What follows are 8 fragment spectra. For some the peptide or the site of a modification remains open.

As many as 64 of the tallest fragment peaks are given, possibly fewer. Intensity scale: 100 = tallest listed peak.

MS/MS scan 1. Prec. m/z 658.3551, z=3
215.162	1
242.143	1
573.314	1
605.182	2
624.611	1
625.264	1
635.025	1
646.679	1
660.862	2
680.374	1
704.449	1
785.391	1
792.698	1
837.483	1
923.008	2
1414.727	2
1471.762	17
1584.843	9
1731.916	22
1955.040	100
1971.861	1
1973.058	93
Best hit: not identified

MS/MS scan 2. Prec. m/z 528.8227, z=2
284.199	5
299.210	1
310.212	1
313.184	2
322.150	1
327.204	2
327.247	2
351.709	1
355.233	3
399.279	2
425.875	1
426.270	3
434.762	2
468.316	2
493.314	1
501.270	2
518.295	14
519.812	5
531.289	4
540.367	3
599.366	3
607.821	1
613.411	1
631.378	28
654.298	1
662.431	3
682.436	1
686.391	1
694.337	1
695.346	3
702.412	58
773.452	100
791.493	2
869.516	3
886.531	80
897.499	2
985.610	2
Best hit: AVLAALK[hydroxyisobutyryl]ER (leaning); alternatively AVLAANGSILK (doubtful)
The fragments do not clearly separate these candidates.
Fragment assignments, taking the likeliest candidate: y6 at 773.452; y7 at 886.531; y5 at 702.412; y4 at 631.378; y3 at 518.295; prec-H2O++ at 519.812; b3 at 284.199; y7-NH3 at 869.516; b5 at 426.270; b4 at 355.233; y3-NH3 at 501.270; y7-H2O++ at 434.762; y8 at 985.610; y5++ at 351.709; y8++ at 493.314

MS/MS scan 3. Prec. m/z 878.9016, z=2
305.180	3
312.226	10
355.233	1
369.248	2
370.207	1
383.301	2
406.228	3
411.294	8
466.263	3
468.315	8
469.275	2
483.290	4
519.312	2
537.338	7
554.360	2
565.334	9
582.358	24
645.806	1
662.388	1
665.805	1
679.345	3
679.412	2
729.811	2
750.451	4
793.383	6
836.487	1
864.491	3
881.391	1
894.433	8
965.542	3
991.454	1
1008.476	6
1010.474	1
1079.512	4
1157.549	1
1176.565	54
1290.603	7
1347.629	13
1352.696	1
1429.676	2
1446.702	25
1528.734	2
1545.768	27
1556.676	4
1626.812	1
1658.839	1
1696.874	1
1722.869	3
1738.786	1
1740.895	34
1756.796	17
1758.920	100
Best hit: SLVC[Carbamidomethyl]SGFEKEEEEK[hydroxyisobutyryl] (tentative)
Fragment assignments: prec at 1756.796; b9 at 1008.476; y12 at 1556.676; b9-NH3 at 991.454

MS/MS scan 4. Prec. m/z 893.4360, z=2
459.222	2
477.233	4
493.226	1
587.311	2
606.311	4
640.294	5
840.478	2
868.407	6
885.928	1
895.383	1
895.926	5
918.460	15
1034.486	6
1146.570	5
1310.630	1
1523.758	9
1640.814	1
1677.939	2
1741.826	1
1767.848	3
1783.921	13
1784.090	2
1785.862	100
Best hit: FDK[hydroxyisobutyryl]YLDPSFFQHR (tentative)
Fragment assignments: prec at 1785.862; y7 at 918.460; y11 at 1523.758; b6 at 868.407; b8-H2O at 1034.486; b4 at 640.294; y9 at 1146.570; b3 at 477.233; int DK[hydroxyisobutyryl]YL at 606.311; b3-H2O at 459.222; y4 at 587.311; int DK[hydroxyisobutyryl]Y at 493.226

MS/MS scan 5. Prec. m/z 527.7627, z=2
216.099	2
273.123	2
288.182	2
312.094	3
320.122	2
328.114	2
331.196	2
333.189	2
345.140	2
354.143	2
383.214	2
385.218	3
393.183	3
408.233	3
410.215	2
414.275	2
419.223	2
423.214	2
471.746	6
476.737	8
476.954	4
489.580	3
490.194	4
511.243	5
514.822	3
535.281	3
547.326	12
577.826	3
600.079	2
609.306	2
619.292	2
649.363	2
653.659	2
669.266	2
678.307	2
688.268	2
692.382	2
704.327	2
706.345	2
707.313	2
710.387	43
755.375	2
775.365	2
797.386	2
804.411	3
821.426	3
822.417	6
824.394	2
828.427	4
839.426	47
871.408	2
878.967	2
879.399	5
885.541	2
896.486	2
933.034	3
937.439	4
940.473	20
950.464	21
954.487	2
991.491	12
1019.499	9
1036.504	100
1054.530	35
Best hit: NTEYK[hydroxyisobutyryl]WK (fairly confident)
Calculated mass: 1053.5131 Da | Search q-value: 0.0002 | Residues whose order the peaks leave open: W6-K7
Fragment assignments: y5 at 839.426; y4 at 710.387; y6 at 940.473; y3 at 547.326; y5-NH3 at 822.417; b4-H2O at 490.194; y5-H2O at 821.426; b3-NH3 at 328.114; b3 at 345.140; y2 at 333.189; b2 at 216.099; b5-H2O at 704.327

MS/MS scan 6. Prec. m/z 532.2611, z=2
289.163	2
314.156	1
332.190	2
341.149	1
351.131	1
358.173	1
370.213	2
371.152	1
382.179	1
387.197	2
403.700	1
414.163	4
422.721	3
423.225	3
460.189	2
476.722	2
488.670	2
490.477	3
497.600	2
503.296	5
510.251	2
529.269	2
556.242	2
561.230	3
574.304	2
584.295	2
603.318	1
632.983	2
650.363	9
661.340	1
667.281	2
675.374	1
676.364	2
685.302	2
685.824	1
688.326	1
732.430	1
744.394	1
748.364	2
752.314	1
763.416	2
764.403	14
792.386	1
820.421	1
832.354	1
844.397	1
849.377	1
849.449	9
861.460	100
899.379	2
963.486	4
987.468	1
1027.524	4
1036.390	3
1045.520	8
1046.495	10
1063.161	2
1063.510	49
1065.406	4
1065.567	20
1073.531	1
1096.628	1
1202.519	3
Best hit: SDPNFK[hydroxyisobutyryl]NR (fairly confident)
Calculated mass: 1062.5094 Da | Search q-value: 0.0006 | Residues whose order the peaks leave open: S1-D2, N7-R8
Fragment assignments: y6 at 861.460; y5 at 764.403; y4 at 650.363; y3 at 503.296; b4 at 414.163; y6-NH3++ M+1 at 423.225; y6-NH3++ at 422.721; b5 at 561.230; y2 at 289.163

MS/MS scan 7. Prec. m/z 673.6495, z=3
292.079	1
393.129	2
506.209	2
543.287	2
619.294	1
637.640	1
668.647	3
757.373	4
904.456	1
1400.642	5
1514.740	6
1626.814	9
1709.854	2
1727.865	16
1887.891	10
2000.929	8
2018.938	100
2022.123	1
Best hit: MC[Carbamidomethyl]TLIDK[hydroxyisobutyryl]FDEHDGPVR (doubtful)
Fragment assignments: prec at 2018.938; y14 at 1727.865; y15 at 1887.891; y13 at 1626.814; y11 at 1400.642; y12++ at 757.373; b3 at 393.129; y14-H2O at 1709.854; y5 at 543.287; b4 at 506.209; b2 at 292.079; b5 at 619.294

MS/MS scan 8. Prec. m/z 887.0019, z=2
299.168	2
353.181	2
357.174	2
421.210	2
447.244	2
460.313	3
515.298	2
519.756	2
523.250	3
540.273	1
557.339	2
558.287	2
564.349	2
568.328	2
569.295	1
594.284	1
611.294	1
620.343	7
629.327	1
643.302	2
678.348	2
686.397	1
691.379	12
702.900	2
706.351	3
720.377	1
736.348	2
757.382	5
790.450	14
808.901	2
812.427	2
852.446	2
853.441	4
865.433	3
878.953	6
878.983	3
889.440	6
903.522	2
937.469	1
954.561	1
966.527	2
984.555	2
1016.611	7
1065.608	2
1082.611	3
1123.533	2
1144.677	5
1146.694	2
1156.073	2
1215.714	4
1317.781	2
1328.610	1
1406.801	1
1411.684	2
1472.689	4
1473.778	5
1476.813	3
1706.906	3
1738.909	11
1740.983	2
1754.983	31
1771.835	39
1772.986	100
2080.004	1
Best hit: QVAASTAQLLVAC[Carbamidomethyl]K[hydroxyisobutyryl]VK (fairly confident)
Calculated mass: 1771.9866 Da | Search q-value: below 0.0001 | Residues whose order the peaks leave open: Q1-A3, A4-T6, K14-K16
Fragment assignments: prec at 1772.986; y6 at 790.450; y5 at 691.379; y4 at 620.343; y8 at 1016.611; y9 at 1144.677; b8 at 757.382; y10 at 1215.714; b9-NH3 at 853.441; y3 at 460.313; b11 at 1082.611; b10-NH3 at 966.527; b3 at 299.168; b9-H2O at 852.446; b11-NH3 at 1065.608; b4-NH3 at 353.181; b6 at 558.287; y7 at 903.522; b7 at 629.327; b6-H2O at 540.273

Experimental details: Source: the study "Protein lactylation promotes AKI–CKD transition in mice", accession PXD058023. Source organism: Mus musculus. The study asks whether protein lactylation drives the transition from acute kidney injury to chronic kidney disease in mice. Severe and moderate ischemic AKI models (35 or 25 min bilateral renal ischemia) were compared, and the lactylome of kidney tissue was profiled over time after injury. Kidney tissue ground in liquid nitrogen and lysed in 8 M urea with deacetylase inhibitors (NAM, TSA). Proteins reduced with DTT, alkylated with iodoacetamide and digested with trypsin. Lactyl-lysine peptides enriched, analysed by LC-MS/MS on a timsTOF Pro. Enzymatic digestion was performed using trypsin. Acquisition instrument: timsTOF Pro. Processing: isotope clusters collapsed and converted to charge 1; other peaks left as measured.